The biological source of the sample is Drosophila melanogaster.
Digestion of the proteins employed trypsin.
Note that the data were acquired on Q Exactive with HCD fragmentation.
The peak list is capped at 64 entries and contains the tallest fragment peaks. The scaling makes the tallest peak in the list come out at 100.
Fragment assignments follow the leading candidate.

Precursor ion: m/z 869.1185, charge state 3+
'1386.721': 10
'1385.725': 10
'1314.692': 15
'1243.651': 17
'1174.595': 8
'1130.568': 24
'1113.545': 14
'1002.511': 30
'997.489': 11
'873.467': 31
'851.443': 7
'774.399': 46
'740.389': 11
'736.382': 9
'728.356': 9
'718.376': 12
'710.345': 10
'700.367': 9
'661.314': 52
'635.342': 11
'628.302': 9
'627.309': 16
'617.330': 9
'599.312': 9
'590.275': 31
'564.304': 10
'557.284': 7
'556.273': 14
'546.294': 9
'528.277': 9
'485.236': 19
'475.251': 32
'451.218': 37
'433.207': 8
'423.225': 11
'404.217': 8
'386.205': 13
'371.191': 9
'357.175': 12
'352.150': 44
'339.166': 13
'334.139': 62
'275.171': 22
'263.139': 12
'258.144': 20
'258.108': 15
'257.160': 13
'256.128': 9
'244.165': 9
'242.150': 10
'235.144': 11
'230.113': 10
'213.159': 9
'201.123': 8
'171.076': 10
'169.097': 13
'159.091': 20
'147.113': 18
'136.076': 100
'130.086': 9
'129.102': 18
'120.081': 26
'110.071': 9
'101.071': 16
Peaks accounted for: Imm-Y at 136.076 | b3-H2O at 334.139 | y6 at 661.314 | y7 at 774.399 | b3 at 352.150 | b4 at 451.218 | y4 at 475.251 | y5 at 590.275 | y8 at 873.467 | y9 at 1002.511 | y10 at 1130.568 | y2 at 275.171 | y2-NH3 at 258.144 | int PASTQ at 485.236 | y1 at 147.113 | y1-H2O at 129.102 | y11 at 1243.651 | Imm-Q at 101.071 | int QE at 258.108 | y12 at 1314.692 | y10-NH3 at 1113.545 | int PASTQA at 556.273 | y3-H2O at 386.205 | int QEV-H2O at 339.166 | int PA at 169.097 | y2-H2O at 257.160 | int QEV at 357.175 | int YV at 263.139 | b7-H2O at 718.376 | a4 at 423.225 | b6 at 635.342 | int YV-CO at 235.144 | b5 at 564.304 | y13 M+1 at 1386.721 | int TQ at 230.113 | b2-H2O at 171.076 | int LQ at 242.150 | y13 at 1385.725 | int PAS at 256.128 | y1-NH3 at 130.086 | b5-H2O at 546.294 | b6-H2O at 617.330 | int LQE at 371.191 | b7 at 736.382 | int VL at 213.159 | b4-H2O at 433.207 | y3 at 404.217 | y16^2 at 851.443
Likeliest peptide: STYVLATPASTQAALQEVLADAEQK
How sure: 99%
Chemical formula: C113H185N29O41
Intensity explained: 84%
Backbone bonds with an ion: 19 of 24
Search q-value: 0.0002
Precursor neutral mass: 2604.334 Da